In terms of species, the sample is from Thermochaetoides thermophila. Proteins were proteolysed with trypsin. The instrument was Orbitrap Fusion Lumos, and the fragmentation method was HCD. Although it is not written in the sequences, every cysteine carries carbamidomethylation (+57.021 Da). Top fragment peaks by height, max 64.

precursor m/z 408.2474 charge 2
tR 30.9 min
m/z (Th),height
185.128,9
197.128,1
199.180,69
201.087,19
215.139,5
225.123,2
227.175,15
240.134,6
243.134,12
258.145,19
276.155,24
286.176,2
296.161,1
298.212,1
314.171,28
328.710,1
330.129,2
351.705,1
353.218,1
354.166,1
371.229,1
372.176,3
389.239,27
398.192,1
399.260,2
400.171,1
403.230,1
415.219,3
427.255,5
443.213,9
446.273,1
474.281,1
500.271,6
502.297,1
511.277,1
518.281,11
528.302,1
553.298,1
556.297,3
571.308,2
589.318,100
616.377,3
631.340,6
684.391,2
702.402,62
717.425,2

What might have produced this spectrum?
ILAELEK (confidence 98%)

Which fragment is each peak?
internal LA (185.128); a2 (199.180); internal AE (201.087); internal EL-CO (215.139); internal EL-H2O (225.123); b2 (227.175); internal EL (243.134); y2-H2O (258.145); y2 (276.155); internal LAE-H2O (296.161); b3 (298.212); internal LAE (314.171); y6 2+ (351.705); internal ELE-H2O (354.166); y3-H2O (371.229); internal ELE (372.176); y3 (389.239); a4 (399.260); b4 (427.255); internal AELE (443.213); y4-H2O (500.271); y4 (518.281); y5-H2O (571.308); y5 (589.318); y6-H2O (684.391); y6 (702.402)

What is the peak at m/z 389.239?
mz=389.239; ion=y3; description=the last 3 residues (LEK), charge 1+

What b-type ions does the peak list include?
b2, b3 and b4.